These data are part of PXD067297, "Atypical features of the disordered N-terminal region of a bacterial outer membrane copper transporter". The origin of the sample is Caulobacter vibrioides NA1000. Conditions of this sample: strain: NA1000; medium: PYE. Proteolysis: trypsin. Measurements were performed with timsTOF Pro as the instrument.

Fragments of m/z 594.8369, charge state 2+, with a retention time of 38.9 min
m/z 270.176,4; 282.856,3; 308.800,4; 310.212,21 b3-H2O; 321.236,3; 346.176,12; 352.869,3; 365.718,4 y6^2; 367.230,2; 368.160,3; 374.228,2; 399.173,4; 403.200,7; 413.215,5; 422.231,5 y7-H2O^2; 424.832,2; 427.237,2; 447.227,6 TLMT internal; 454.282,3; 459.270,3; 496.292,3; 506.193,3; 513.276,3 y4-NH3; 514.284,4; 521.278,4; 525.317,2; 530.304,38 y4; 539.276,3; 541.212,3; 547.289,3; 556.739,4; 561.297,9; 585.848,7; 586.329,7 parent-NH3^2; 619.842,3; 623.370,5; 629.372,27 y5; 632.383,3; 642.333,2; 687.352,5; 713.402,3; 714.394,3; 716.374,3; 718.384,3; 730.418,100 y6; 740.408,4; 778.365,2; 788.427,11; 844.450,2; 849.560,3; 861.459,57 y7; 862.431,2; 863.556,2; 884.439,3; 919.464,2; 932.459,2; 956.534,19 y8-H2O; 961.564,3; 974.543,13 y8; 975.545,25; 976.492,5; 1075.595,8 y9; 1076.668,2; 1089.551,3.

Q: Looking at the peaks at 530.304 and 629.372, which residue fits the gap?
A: Gap: 99.068 | Match: valine (V) | Residue mass: 99.068

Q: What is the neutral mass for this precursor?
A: The m/z less the proton mass (1.00728), all multiplied by 2, is 1187.659 Da.

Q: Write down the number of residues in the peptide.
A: 10 residues long.

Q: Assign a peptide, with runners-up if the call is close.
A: LTLMTVQNLR (confident)

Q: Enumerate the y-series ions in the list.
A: y4, y5, y6, y7, y8 and y9.